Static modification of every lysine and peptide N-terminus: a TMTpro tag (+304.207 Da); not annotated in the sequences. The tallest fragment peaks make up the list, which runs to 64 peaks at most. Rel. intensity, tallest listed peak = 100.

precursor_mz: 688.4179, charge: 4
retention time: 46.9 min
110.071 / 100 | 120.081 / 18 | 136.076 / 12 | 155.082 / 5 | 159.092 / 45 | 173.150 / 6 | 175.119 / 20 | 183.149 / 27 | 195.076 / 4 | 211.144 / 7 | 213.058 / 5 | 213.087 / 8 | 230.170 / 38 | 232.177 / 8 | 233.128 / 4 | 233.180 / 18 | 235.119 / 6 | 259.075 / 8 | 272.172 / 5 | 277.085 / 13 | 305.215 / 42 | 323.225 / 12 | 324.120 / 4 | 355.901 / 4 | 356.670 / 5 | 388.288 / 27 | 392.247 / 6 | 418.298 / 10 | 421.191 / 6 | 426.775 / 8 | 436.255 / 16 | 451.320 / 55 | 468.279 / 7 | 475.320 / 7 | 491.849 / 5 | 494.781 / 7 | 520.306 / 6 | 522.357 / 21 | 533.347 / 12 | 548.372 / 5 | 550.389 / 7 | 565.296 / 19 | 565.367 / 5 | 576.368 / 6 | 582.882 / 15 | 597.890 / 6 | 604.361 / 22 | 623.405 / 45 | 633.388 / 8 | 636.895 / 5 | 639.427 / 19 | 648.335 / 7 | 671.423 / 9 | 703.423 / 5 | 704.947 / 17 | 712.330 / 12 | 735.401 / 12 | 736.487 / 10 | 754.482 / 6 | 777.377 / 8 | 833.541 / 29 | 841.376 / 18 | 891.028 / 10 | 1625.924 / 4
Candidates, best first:
#1 SAGIKVIMVTGDHPITAK [very high]
Modifications: only the fixed ones; Molecular formula: C105[13C]21H215N25[15N]6O33S; Intensity explained: 43%; Bonds covered: 14 of 17; Measured neutral mass: 2749.642 Da
Assigned peaks:
| m/z | ion |
|---|---|
| 451.32 | y1 |
| 522.36 | y2 |
| 623.41 | y3 |
| 736.49 | y4 |
| 833.54 | y5 |
| 392.25 | b1 |
| 520.31 | b3 |
| 633.39 | b4 |
| 533.35 | b5(2+) |
| 582.88 | b6(2+) |
| 639.43 | b7(2+) |
| 704.95 | b8(2+) |
| 754.48 | b9(2+) |
| 891.03 | b12(2+) |
| 110.07 | imm(H) |
| 305.22 | whole tag |

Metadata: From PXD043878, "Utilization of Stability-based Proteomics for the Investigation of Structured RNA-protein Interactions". This one is from Homo sapiens. Recorded for this sample: strain: LNCaP; material: nuclear lysate. The peptides come from proteins digested with trypsin. Fragmentation was carried out by HCD, with Orbitrap Exploris 480 as the instrument.